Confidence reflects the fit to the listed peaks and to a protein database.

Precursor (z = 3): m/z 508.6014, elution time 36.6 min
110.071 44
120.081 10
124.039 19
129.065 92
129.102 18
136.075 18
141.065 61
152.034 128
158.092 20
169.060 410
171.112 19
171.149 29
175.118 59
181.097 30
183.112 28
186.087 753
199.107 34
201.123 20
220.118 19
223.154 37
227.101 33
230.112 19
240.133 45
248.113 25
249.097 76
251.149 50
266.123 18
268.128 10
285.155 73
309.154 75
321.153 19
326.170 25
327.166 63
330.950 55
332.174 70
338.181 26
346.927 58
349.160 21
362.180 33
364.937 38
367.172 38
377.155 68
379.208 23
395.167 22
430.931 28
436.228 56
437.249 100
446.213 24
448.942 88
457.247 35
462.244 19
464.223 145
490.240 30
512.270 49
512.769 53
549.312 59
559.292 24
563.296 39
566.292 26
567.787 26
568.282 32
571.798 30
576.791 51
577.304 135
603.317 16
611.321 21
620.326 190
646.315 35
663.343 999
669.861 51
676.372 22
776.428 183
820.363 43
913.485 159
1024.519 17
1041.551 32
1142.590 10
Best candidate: GQVPTQHIPEVYR 99%
Mods: none
Theoretical neutral mass: 1522.7892 Da
Precursor mass error: -4.5 ppm
Matched intensity: 75%
Cleavages seen: 11 of 12
Protein's organism: Homo sapiens
Residues whose order the peaks leave open: G1-Q2
Assignments:
175.118 → y1
338.181 → y2
437.249 → y3
566.292 → y4
663.343 → y5
332.174 → y5++
776.428 → y6
913.485 → y7
457.247 → y7++
1041.551 → y8
1142.590 → y9
571.798 → y9++
620.326 → y10++
669.861 → y11++
186.087 → b2
285.155 → b3
321.153 → y2-NH3
646.315 → y5-NH3
1024.519 → y8-NH3
512.270 → y8-H2O++
169.060 → b2-NH3
268.128 → b3-NH3
158.092 → a2
171.112 → int. PT-CO
181.097 → int. PT-H2O
199.107 → int. PT
223.154 → int. HI-CO
227.101 → int. PE
230.112 → int. TQ
251.149 → int. HI
266.123 → int. QH
309.154 → int. PTQ-H2O
326.170 → int. PEV
327.166 → int. PTQ
349.160 → int. TQH-H2O
367.172 → int. TQH
379.208 → int. QHI
464.223 → int. PTQH
577.304 → int. PTQHI
110.071 → imm(H)
136.075 → imm(Y)
512.769 → y8-H2O++ isotope

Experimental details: The sample was sourced from Homo sapiens. Fragmentation used: HCD.